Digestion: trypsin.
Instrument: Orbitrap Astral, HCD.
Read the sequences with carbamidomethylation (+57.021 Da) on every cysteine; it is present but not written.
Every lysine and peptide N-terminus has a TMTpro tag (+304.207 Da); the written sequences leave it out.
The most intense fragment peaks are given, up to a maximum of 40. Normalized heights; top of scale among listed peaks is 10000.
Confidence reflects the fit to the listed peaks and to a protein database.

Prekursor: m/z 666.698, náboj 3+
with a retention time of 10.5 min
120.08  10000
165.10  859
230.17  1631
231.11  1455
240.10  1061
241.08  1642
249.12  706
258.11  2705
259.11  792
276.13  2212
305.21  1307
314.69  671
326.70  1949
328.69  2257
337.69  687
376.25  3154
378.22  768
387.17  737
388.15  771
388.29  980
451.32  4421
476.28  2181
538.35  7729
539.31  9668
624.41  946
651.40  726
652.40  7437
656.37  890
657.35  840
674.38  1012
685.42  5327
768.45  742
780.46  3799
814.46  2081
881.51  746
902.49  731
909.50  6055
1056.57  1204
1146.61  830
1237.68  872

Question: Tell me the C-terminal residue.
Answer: That is lysine (K).

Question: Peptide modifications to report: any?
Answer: Modifications to report: none.

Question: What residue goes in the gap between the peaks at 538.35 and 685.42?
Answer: The residue mass of phenylalanine (F) is 147.07, which matches the gap of 147.07.

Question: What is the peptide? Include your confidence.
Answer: AYIQEFQEFSK
Posterior probability: 99%

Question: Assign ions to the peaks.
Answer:
451.32	y1
538.35	y2
685.42	y3
814.46	y4
376.25	b1
539.31	b2
652.40	b3
780.46	b4
909.50	b5
1056.57	b6
624.41	a3
881.51	a5
240.10	internal QE-H2O
258.11	internal QE
276.13	internal FQ
120.08	imm. F
305.21	whole tag